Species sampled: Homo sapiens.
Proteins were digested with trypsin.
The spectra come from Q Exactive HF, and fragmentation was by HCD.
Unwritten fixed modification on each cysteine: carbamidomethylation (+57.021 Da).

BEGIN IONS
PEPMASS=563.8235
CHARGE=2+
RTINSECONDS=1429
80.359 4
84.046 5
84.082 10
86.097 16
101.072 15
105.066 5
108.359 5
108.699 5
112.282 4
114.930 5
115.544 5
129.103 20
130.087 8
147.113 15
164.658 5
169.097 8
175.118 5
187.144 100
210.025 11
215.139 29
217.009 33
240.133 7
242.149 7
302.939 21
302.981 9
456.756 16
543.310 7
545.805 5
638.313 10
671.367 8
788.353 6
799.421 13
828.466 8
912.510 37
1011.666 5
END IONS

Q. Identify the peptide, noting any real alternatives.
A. TILQQHMKK - 0.99

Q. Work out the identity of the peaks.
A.
- y1 +K, 147.113
- y4 +HMK, 543.310
- y5 +Q, 671.367
- y6 +Q, 799.421
- y7 +L, 912.510
- y7++, 456.756
- b2 +TI, 215.139
- y1-H2O, 129.103
- y1-NH3, 130.087
- a2, 187.144
- internal-LQ, 242.149
- immonium Q-NH3, 84.046
- immonium K-NH3, 84.082
- immonium L/I, 86.097
- immonium Q, 101.072

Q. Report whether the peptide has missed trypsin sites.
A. 1 missed: after K8.

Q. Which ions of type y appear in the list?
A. y1, y4, y5, y6 and y7.

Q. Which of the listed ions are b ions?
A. b2.